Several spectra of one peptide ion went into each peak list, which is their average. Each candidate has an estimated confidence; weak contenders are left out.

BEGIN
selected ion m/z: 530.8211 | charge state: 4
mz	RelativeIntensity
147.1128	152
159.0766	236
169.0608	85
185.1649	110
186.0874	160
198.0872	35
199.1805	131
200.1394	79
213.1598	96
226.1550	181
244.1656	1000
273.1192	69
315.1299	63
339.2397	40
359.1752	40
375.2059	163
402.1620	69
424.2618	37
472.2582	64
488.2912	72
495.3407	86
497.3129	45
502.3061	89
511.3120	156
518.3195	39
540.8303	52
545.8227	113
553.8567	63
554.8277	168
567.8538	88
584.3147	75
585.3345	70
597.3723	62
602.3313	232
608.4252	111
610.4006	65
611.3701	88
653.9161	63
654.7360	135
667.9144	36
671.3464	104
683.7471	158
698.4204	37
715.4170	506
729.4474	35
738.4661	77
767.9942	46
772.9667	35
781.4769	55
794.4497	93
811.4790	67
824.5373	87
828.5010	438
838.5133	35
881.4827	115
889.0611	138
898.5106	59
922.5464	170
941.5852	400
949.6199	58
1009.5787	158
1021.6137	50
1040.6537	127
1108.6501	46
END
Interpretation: ASGQEIRPLKVLILNLMPK [99%]
Modified residues: none
Theoretical neutral mass: 2119.2551 Da
Intensity explained: 64%
Source protein: Homoserine O-succinyltransferase (metAS, P07623)
Residues the ladder does not order: G3-Q4, R7-K10
Peak annotations:
- 244.1656: y2
- 715.4170: y6
- 828.5010: y7
- 941.5852: y8
- 159.0766: b2
- 602.3313: y5
- 226.1550: y2-H2O
- 375.2059: y3
- 186.0874: GQ internal
- 683.7471: y18+++
- 147.1128: y1
- 889.0611: y15++
- 654.7360: y17+++
- 1040.6537: y9
- 185.1649: VL-CO internal
- 213.1598: VL internal
- 824.5373: y14++
- 495.3407: RPLK internal
- 488.2912: y4
- 273.1192: SGQ internal
- 402.1620: SGQE internal
- 811.4790: y7-NH3
- 472.2582: LNLM internal
- 315.1299: GQE internal
- 767.9942: y13++
- 359.1752: NLM internal
- 339.2397: PLK internal
- 198.0872: b3-H2O

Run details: Taxon: Escherichia coli. Which fragmentation method? HCD.